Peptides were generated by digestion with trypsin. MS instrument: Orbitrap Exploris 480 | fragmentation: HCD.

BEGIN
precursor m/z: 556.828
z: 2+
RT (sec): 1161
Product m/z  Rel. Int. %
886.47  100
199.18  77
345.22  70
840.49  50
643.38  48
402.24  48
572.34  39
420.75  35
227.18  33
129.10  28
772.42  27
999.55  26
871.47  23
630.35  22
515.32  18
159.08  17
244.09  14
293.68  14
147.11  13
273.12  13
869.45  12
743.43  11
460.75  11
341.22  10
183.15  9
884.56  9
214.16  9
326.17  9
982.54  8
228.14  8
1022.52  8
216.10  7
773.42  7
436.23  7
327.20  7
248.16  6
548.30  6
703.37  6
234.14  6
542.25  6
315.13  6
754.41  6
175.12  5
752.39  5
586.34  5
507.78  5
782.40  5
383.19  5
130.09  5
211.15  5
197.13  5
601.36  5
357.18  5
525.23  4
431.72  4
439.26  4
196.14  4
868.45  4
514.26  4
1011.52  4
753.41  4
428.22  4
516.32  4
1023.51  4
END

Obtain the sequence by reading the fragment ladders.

Precursor (2+) at m/z 556.828: neutral mass 1111.641 Da.

y series | from C-terminus | start H2O + H+ (19.018):
y1 147.11: +128.09 = K
y2 248.16: +101.05 = T
y3 345.22: +97.06 = P
y5 515.32: +170.10 = a gap that could be A + V, or G + L/I
y6 572.34: +57.02 = G
y7 643.38: +71.04 = A
y8 772.42: +129.04 = E
y9 886.47: +114.05 = N
y10 999.55: +113.08 = L/I
The last y ion falls 113.10 short of MH+, which corresponds to L/I

b series read N-terminus first; origin at a proton (1.007):
b2 227.18: +226.17 = possibly L/I + L/I
b3 341.22: +114.04 = N

Sequence with mass gaps: LLNEAG(170.10 Da)PTK. Each L may be isoleucine.

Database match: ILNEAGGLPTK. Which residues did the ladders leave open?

170.10: GL, 170.106 by calculation
Total: 1111.624 Da calculated, 1111.641 Da from the precursor.

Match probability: 0.90
Peak labels: 129.10 y1-H2O; 130.09 y1-NH3; 147.11 y1; 183.15 internal LP-CO; 199.18 a2; 211.15 internal LP; 216.10 internal NE-CO; 227.18 b2; 228.14 internal LN; 244.09 internal NE; 248.16 y2; 315.13 internal NEA; 327.20 y3-H2O; 341.22 b3; 345.22 y3; 357.18 internal LNE; 428.22 internal LNEA; 515.32 y5; 572.34 y6; 643.38 y7; 772.42 y8; 869.45 y9-NH3; 886.47 y9; 999.55 y10